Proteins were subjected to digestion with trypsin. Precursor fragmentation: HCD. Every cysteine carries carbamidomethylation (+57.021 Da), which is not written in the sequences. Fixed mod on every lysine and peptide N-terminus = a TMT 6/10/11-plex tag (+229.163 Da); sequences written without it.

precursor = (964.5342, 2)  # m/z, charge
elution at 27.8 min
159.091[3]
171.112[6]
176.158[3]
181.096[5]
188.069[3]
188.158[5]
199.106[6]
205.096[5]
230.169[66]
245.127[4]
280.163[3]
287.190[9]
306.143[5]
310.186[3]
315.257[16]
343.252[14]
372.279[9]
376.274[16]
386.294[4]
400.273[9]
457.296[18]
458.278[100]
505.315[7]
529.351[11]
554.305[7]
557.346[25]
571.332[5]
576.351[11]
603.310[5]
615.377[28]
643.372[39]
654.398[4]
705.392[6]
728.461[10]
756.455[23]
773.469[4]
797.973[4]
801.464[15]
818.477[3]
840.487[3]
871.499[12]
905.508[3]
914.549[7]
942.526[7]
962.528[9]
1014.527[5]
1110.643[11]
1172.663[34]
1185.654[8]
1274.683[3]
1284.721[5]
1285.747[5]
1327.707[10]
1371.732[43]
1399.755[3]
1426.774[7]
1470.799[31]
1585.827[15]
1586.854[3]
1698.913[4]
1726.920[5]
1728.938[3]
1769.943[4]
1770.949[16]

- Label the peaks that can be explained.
  205.096 y1+ +W, 306.143 y2+ +T, 603.310 y5+ +PTV, 1014.527 y9+, 1274.683 y11+ +FI, 1371.732 y12+ +P, 1470.799 y13+ +V, 1585.827 y14+ +D, 343.252 b1+ +I, 458.278 b2+ +D, 557.346 b3+ +V, 654.398 b4+ +P, 801.464 b5+ +F, 914.549 b6+ +I, 1110.643 b8-NH3+, 315.257 a1+, 529.351 a3+, 773.469 a5+, 171.112 int(IG), 181.096 int(PT-H2O), 199.106 int(PT), 245.127 int(PF), 571.332 int(PFIGR), 159.091 immonium W, 230.169 whole tag

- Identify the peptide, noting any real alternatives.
  IDVPFIGRPTPTVTW (90%)